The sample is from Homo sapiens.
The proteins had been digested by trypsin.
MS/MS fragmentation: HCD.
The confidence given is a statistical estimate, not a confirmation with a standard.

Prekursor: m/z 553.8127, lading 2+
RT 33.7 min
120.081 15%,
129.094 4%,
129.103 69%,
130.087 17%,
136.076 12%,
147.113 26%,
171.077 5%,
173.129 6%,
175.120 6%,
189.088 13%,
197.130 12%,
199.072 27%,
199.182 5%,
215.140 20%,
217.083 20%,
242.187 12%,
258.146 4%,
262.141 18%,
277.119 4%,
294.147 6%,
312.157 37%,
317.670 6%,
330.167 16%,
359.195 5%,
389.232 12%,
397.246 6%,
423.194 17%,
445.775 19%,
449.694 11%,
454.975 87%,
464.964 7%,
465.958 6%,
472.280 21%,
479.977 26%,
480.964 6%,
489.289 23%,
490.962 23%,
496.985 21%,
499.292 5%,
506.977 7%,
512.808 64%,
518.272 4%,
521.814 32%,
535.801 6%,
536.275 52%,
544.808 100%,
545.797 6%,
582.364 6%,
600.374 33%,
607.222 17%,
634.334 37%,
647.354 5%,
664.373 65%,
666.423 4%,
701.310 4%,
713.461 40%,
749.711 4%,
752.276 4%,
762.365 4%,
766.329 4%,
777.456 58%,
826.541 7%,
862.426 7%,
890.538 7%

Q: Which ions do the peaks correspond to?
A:
prec-H2O^2 544.808
y1-H2O 129.103
y5 664.373
y6 777.456
y4 536.275
y6-CH4SO 713.461
b3-H2O 312.157
y5-CH4SO 600.374
prec-CH4SO^2 521.814
b2-H2O 199.072
y1 147.113
y8^2 489.289
y4-CH4SO 472.280
b2 217.083
y7^2 445.775
y1-NH3 130.087
y3 423.194
b3 330.167
a2 189.088
y6^2 389.232
int(IK) 242.187
y7-CH4SO 826.541
y7 890.538
y5-NH3 647.354
y3-CH4SO 359.195
y2-H2O 258.146
b6-H2O 666.423
y4-H2O 518.272

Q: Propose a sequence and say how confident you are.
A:
#1 ESIIKLM(ox)EK, probability 99%

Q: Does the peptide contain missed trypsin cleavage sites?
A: 1, located after K5.

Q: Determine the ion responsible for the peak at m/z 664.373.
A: Peak at m/z 664.373, assigned y5: the last 5 residues (KLMEK), charge 1+.